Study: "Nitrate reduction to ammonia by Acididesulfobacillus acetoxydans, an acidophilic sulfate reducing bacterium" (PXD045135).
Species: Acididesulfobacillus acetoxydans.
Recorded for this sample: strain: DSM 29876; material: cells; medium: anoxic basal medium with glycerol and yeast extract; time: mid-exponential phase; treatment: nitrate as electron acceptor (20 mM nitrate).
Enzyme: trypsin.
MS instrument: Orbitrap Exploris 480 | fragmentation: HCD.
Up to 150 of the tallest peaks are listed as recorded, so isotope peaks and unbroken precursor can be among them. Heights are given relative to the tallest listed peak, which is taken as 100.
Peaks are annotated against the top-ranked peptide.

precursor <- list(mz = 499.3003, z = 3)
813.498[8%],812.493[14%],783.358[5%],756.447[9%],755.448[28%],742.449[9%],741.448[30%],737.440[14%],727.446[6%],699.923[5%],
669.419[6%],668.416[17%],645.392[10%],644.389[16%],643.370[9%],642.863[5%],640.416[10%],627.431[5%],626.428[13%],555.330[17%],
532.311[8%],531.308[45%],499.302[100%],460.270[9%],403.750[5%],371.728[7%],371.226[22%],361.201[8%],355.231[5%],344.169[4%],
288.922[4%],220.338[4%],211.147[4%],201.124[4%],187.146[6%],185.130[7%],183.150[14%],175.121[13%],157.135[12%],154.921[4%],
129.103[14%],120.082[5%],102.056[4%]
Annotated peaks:
| m/z | ion |
|---|---|
| 499.302 | p+++ |
| 531.308 | y4+ |
| 741.448 | y6+ |
| 755.448 | b7+ |
| 371.226 | y6++ |
| 555.330 | b5+ |
| 668.416 | b6+ |
| 644.389 | y5+ |
| 183.150 | internal-PL-CO |
| 737.440 | b7-H2O+ |
| 175.121 | y1+ |
| 157.135 | internal-LA-CO |
| 640.416 | a6+ |
| 645.392 | y5+ 13C |
| 756.447 | b7+ 13C |
| 742.449 | y6+ 13C |
| 460.270 | y3+ |
| 361.201 | y2+ |
| 532.311 | y4+ 13C |
| 185.130 | internal-LA |
| 371.728 | y6++ 13C |
| 669.419 | b6+ 13C |
| 120.082 | b2-NH3++ |
| 201.124 | internal-LS |
| 211.147 | internal-PL |
| 102.056 | imm(E) |
ID: VRELGLSPLAVWR (firm)
Formula: C69H114N20O17
Monoisotopic mass: 1494.8671 Da
Matched intensity: 79%
Backbone bonds with an ion: 8 of 12
Protein: Acetyl-CoA acetyltransferase (DEACI_1577, A0A8S0WG65)
Taxon: Acididesulfobacillus acetoxydans
Measured neutral mass: 1494.879 Da